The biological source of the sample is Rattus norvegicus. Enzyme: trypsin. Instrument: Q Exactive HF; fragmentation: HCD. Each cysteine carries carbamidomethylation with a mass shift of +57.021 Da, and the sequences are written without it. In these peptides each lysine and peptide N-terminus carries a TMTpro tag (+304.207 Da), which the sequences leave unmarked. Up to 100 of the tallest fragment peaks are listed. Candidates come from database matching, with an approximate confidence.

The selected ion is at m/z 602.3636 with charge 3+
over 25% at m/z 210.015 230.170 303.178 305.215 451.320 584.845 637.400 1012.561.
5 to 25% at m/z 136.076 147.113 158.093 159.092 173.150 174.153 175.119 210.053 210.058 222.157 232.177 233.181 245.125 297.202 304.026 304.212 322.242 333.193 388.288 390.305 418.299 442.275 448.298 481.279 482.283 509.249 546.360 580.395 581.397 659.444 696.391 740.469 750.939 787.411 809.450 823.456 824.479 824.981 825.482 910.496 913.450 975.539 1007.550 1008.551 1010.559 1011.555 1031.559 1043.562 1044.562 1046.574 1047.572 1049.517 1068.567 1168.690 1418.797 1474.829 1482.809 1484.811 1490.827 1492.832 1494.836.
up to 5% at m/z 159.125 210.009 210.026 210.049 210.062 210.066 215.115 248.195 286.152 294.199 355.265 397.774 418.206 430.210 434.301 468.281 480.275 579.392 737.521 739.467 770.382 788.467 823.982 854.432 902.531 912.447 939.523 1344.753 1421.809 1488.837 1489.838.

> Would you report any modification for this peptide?
Nope.

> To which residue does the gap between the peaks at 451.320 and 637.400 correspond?
A difference of 186.080 is observed; it matches tryptophan (W), residue mass 186.079.

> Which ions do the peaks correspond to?
159.09 = immonium W, 305.22 = intact tag, 397.77 = b2++, 448.30 = b3++, 451.32 = y1, 584.85 = b6++, 637.40 = y2, 737.52 = b1, 809.45 = y4, 910.50 = y5, 1011.56 = y6, 1068.57 = y7, 1168.69 = b6

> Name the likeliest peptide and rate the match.
KGTTGDWK (prob. 0.99)